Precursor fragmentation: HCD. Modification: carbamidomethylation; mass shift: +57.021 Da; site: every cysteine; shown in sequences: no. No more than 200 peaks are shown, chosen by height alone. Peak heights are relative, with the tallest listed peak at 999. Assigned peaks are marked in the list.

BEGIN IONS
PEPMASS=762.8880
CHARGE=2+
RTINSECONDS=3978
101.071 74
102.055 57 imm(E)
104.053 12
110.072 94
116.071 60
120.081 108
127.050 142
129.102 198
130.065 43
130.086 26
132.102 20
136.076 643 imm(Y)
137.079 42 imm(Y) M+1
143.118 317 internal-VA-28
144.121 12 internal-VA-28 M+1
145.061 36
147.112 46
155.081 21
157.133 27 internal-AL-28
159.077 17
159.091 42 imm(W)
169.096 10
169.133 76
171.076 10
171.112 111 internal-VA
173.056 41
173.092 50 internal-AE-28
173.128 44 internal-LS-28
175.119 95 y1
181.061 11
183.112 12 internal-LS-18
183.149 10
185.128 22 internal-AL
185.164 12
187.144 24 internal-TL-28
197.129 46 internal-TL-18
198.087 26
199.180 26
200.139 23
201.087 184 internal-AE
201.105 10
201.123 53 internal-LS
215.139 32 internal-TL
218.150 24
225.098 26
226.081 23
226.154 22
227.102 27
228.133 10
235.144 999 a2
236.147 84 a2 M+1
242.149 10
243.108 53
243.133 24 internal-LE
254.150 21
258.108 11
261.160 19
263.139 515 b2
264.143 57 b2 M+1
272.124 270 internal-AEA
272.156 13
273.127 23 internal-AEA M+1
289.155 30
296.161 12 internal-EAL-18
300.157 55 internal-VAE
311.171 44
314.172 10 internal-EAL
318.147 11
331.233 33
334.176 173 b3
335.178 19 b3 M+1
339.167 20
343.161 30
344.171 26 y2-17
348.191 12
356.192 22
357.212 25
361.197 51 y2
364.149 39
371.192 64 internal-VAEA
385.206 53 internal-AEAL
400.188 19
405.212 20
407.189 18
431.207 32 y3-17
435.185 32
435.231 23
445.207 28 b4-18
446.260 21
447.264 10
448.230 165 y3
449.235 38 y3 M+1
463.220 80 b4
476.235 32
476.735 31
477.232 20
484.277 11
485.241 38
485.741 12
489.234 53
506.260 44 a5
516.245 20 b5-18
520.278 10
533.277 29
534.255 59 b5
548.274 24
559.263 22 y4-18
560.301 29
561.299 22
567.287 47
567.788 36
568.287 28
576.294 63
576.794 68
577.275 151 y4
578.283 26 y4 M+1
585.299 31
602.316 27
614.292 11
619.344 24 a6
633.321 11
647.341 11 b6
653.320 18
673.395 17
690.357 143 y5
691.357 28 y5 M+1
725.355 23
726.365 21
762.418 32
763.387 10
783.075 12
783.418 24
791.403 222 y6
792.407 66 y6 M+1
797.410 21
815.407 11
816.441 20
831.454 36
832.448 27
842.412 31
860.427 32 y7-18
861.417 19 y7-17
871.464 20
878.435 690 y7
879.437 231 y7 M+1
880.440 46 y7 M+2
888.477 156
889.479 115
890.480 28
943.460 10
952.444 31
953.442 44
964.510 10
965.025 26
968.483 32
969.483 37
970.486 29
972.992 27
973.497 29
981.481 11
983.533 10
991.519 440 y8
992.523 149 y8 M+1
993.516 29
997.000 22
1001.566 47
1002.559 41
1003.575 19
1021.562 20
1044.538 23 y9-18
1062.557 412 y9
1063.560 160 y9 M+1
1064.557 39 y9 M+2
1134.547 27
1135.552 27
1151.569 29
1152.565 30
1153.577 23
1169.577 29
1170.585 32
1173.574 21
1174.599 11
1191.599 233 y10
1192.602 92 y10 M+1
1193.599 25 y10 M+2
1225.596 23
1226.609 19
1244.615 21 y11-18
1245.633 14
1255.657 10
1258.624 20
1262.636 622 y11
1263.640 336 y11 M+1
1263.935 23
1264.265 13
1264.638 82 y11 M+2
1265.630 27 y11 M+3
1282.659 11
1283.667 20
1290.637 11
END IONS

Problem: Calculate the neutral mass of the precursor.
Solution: Computed: 1523.761 Da. Method: (m/z − 1.00728) × 2.

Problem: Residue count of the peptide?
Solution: The peptide has 13 residues.

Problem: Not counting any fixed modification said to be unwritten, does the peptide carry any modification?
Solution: Nope.

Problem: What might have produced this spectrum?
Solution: YVAEALSTLESWR, probability 99%
Another precursor seems to contribute: QNIAQREEISILGGTLNDLAK/3 at m/z 761.75, with y1 at 147.112 | y2 at 218.150 | b2 at 243.108 | y3 at 331.233 | b3 at 356.192 | y4 at 446.260 | y5 at 560.301 | y8 at 831.454 | y9 at 888.477 | y10 at 1001.566